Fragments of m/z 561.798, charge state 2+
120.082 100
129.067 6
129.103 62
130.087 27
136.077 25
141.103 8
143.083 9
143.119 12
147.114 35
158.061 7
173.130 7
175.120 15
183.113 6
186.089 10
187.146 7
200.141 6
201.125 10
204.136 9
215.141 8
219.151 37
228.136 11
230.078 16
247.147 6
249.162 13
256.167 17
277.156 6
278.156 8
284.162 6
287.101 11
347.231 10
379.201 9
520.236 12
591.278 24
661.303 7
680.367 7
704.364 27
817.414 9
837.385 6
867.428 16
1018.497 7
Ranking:
* AALYLASNDGK: 0.99
Mods: none
Matched intensity: 43%
Bond coverage: 7 of 10
Neutral mass: 1121.581 Da
Fragment annotation: 129.103 is y1-H2O | 130.087 is y1-NH3 | 136.077 is Y immonium | 143.083 is b2 | 147.114 is y1 | 204.136 is y2 | 256.167 is b3 | 287.101 is NDG internal | 520.236 is y5 | 591.278 is y6 | 704.364 is y7 | 867.428 is y8

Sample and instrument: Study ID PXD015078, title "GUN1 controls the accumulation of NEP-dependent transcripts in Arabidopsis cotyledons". Biological source: Arabidopsis thaliana. Sample details: strain: Col-0; genotype: wild type; material: seedlings (cotyledons); treatment: lincomycin; time: 6 days after sowing; extract: soluble protein fraction. The proteins underwent trypsin digestion. Instrument of acquisition: Q Exactive.